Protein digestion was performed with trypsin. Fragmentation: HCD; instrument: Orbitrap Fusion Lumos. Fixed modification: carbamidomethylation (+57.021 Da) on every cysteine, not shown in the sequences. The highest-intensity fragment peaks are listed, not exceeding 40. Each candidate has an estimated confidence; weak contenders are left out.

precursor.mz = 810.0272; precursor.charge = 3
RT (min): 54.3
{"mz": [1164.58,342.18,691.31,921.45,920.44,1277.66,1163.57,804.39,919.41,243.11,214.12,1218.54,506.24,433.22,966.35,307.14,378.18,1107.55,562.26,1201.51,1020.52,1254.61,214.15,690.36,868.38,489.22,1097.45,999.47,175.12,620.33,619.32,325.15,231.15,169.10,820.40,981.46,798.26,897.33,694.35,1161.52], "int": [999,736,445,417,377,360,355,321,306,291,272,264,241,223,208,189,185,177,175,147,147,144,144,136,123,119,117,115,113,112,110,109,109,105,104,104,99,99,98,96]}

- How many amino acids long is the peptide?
  Residue count: 21.

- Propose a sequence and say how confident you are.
  KDS(ph)EEEVSLLGNQDIEEGNSR
Match confidence: 99%

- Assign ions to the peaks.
  691.31: y6+
804.39: y7+
919.41: y8+
1218.54: y11+
433.22: y4+
966.35: b8-H2O+
562.26: y5+
1201.51: y11-NH3+
1097.45: b9+
999.47: b9-H3PO4+
175.12: y1+
820.40: b15-H3PO4++
798.26: b6+
897.33: b7+
1161.52: y10+
Probably mixed in: VNQIGSVTEAIQACK, 2+, precursor 809.42. Ions: b2+ 214.12, y2+ 307.14, b3+ 342.18, y3+ 378.18, y4+ 506.24, y5+ 619.32, y6+ 690.36, y11+ 1163.57